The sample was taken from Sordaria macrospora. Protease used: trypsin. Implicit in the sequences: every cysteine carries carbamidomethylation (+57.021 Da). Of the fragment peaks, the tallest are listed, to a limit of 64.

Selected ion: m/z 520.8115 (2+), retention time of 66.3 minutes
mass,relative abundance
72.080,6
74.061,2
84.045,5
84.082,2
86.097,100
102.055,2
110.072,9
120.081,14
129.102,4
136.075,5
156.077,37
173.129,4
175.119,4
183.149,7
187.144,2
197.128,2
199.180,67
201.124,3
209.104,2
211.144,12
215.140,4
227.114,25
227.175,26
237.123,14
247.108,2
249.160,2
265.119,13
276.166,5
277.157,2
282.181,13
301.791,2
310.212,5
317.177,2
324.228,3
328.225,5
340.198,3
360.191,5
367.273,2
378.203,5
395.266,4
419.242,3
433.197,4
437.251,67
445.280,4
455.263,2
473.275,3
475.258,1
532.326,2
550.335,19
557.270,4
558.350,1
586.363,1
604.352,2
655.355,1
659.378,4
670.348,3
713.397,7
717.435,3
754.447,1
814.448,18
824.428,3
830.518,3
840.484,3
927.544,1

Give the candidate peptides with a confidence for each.
LLTYLPLAH
Confidence: 99%
Other possibilities: n/a

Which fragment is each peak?
74.061 [immonium T] | 86.097 [immonium L/I] | 110.072 [immonium H] | 136.075 [immonium Y] | 156.077 [y1] | 183.149 [LP-CO internal] | 187.144 [LT-CO internal] | 197.128 [LT-H2O internal] | 199.180 [a2] | 209.104 [y2-H2O] | 211.144 [LP internal] | 215.140 [LT internal] | 227.114 [y2] | 227.175 [b2] | 237.123 [TY-CO internal] | 247.108 [TY-H2O internal] | 249.160 [YL-CO internal] | 265.119 [TY internal] | 277.157 [YL internal] | 282.181 [PLA internal] | 310.212 [b3-H2O] | 324.228 [LPL internal] | 328.225 [b3] | 340.198 [y3] | 360.191 [LTY-H2O internal] | 378.203 [LTY internal] | 395.266 [LPLA internal] | 419.242 [y4-H2O] | 437.251 [y4] | 455.263 [y8-H2O^2] | 473.275 [b4-H2O] | 475.258 [TYLP internal] | 550.335 [y5] | 586.363 [b5-H2O] | 713.397 [y6] | 814.448 [y7]